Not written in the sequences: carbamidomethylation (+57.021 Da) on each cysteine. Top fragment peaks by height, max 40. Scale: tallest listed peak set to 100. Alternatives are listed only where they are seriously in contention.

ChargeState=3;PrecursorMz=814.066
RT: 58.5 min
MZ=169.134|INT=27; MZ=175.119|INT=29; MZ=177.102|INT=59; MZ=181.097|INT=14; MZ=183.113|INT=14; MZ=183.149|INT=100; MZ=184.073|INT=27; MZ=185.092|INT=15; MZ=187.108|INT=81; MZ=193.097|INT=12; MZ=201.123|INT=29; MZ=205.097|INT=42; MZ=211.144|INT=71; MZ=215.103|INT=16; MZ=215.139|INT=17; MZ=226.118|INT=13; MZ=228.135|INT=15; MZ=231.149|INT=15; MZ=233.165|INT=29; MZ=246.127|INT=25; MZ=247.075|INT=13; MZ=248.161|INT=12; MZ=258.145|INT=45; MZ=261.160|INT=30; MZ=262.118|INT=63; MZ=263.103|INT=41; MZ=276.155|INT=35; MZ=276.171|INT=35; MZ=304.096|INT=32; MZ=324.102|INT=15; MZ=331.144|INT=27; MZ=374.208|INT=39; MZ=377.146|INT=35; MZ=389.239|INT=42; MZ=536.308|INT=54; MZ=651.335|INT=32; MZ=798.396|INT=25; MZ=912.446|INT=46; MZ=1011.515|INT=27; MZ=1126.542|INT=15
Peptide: KFPLYCLGFGMDVNFDFLEK
Posterior probability: 0.90
Chemical formula: C116H166N24O30S2 | Calculated monoisotopic mass: 2439.1643 Da | Matched intensity: 42% | Order not shown by the fragments: K1-F2, P3-M11, E19-K20
Ion assignments: y2 +EK 276.155, y3 +L 389.239, y4 +F 536.308, y5 +D 651.335, y6 +F 798.396, y7 +N 912.446, y8 +V 1011.515, y9 +D 1126.542, b2 +KF 276.171, y2-H2O 258.145, int(GFG) 262.118, int(GMD) 304.096, int(CLG) 331.144, int(PLY) 374.208, int(NFD) 377.146

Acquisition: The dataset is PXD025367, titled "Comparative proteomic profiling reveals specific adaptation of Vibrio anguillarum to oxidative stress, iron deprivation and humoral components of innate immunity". Conditions of this sample: organism: Vibrio anguillarum. The proteins underwent trypsin digestion. Measured on Q Exactive (HCD).